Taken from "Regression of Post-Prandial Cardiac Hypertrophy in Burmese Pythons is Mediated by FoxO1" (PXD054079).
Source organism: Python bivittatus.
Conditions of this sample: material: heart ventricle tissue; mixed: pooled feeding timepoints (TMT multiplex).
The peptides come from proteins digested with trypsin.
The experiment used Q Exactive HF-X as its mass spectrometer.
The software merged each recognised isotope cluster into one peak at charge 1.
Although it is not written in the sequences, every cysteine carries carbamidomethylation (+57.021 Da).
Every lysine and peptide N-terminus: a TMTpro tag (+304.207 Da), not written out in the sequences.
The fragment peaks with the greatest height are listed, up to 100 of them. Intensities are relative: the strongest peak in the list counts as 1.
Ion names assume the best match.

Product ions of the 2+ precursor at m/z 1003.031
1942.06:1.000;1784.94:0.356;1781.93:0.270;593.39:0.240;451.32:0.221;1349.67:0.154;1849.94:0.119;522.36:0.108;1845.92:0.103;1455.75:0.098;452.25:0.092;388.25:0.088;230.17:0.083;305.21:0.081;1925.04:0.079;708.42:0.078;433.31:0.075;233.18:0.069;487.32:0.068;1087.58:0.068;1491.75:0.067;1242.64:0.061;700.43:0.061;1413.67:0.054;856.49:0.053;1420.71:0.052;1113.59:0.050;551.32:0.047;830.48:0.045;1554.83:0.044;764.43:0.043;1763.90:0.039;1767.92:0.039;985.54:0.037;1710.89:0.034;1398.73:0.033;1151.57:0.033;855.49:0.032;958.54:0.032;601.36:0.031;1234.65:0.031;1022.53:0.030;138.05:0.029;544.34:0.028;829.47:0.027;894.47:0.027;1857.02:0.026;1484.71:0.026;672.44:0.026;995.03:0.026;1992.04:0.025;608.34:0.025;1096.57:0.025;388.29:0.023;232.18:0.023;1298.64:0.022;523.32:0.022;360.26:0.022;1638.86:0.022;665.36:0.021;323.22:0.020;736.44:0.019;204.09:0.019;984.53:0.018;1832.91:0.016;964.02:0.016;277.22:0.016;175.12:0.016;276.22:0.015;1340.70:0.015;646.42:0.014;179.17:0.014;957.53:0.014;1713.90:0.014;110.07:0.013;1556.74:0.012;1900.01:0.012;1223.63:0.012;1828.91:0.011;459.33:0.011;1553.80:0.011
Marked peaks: 305.21 intact tag; 433.31 y1-H2O; 451.32 y1; 452.25 b1; 487.32 b2-CH4SO; 522.36 y2; 523.32 a2; 544.34 b3-CH4SO; 551.32 b2; 593.39 y3; 601.36 b4-CH4SO; 608.34 b3; 665.36 b4; 700.43 b5-CH4SO; 708.42 y4; 736.44 a5; 764.43 b5; 829.47 b6-CH4SO; 855.49 y5; 957.53 b7-CH4SO; 984.53 y6; 1223.63 y8-H2O; 1340.70 y9; 1553.80 y12
Leading candidate: M[Oxidation]VGGVEQEFDAAK [near certain, 99%]
Chemical formula: C75[13C]14H143N17[15N]4O28S
Calculated monoisotopic mass: 2004.0483 Da
Matched intensity: 27%
Backbone bonds with an ion: 11 of 12
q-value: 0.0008
Protein: 3-hydroxyisobutyrate dehydrogenase, mitochondrial (LOC103063101, A0A9F3QRK5)
Position in protein: 20-32
Taxon: Python bivittatus
Specificity: one end was not made by the enzyme
Residues whose order the peaks leave open: E6-Q7